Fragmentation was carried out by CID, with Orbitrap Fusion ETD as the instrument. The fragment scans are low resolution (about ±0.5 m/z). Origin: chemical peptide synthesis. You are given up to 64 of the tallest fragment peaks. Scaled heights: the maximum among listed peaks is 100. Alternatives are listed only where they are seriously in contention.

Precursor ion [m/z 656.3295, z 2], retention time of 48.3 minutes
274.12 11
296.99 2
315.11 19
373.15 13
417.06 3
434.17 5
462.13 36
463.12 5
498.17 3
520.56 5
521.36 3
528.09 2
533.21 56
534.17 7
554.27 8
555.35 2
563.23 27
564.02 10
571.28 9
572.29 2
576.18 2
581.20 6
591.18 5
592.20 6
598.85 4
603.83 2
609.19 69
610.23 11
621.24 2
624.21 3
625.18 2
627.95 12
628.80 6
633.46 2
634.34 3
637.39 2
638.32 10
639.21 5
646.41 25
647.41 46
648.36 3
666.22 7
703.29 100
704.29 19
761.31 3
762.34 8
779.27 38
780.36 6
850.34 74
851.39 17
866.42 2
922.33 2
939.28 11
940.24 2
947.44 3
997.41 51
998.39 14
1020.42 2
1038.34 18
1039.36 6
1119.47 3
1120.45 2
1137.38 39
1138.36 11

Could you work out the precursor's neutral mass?
Result 1310.644 Da; calc: (m/z − 1.00728) × 2.

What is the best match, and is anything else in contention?
DAQFFGLC[+57.0215]VVR
Match probability: 99%

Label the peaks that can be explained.
274.12 (y2 +VR), 373.15 (y3 +V), 533.21 (y4 +C[+57.0215]), 646.41 (y5 +L), 703.29 (y6 +G), 850.34 (y7 +F), 997.41 (y8 +F), 563.23 (y9++ +Q), 598.85 (y10++ +A), 315.11 (b3 +DAQ), 462.13 (b4 +F), 609.19 (b5 +F), 666.22 (b6 +G), 779.27 (b7 +L), 939.28 (b8 +C[+57.0215]), 1038.34 (b9 +V), 1137.38 (b10 +V), 296.99 (b3-H2O), 591.18 (b5-H2O), 592.20 (b5-NH3), 761.31 (b7-H2O), 762.34 (b7-NH3), 922.33 (b8-NH3), 1020.42 (b9-H2O), 1119.47 (b10-H2O), 434.17 (a4), 581.20 (a5), 647.41 (parent-H2O++), 463.12 (b4 isotope), 534.17 (y4 isotope), 610.23 (b5 isotope), 704.29 (y6 isotope), 780.36 (b7 isotope), 851.39 (y7 isotope), 940.24 (b8 isotope), 998.39 (y8 isotope), 1039.36 (b9 isotope), 1138.36 (b10 isotope)

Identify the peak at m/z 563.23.
m/z 563.23 = y9++; the last 9 residues (QFFGLCVVR), charge 2+.

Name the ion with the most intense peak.
m/z: 703.29 | Ion: y6 | Description: the last 6 residues (GLCVVR), charge 1+

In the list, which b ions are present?
b3, b4, b5, b6, b7, b8, b9 and b10.